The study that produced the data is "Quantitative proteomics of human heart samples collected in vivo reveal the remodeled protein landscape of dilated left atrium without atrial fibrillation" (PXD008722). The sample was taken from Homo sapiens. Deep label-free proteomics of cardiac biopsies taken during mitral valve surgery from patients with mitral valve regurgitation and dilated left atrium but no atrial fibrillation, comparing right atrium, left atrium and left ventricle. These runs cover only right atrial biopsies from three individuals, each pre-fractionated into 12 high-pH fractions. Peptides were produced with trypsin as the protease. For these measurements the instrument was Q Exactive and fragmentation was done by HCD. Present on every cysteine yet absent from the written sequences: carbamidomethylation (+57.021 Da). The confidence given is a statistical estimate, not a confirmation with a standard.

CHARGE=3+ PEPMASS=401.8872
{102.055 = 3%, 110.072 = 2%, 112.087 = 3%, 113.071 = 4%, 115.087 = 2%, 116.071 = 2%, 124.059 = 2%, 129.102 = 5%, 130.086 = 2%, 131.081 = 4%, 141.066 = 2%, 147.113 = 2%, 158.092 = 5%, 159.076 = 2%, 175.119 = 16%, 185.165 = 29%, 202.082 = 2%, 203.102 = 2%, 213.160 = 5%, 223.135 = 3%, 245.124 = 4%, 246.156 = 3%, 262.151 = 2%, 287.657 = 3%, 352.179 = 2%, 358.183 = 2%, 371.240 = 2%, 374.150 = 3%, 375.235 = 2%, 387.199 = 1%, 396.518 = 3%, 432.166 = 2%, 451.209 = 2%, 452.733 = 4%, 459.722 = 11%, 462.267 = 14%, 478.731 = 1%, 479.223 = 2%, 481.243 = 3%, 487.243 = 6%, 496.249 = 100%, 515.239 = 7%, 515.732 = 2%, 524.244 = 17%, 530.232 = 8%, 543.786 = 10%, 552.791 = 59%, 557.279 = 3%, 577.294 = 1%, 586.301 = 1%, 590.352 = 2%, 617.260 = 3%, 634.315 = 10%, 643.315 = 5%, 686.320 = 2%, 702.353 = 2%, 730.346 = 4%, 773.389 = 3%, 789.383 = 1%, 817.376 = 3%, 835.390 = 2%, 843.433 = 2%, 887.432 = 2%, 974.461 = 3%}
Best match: VLSNRGDSLSR 99%
Elemental formula: C48H86N18O18; Theoretical neutral mass: 1202.6367 Da; Error: +2.5 ppm; Cleavages seen: 9 of 10; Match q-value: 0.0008; Protein's organism: Homo sapiens; Measured neutral mass: 1202.640 Da
Ions assigned:
m/z 496.249: y9^2
m/z 552.791: y10^2
m/z 185.165: a2
m/z 175.119: y1
m/z 462.267: y4
m/z 543.786: y10-18^2
m/z 634.315: y6
m/z 487.243: y9-18^2
m/z 158.092: y1-17
m/z 213.160: b2
m/z 245.124: y2-17
m/z 452.733: y8^2
m/z 112.087: imm. R-17
m/z 773.389: y7-17
m/z 974.461: y9-17
m/z 262.151: y2
m/z 358.183: SNR internal
m/z 202.082: SN internal
m/z 375.235: y3
m/z 887.432: y8-17
m/z 387.199: y7-17^2
m/z 577.294: y5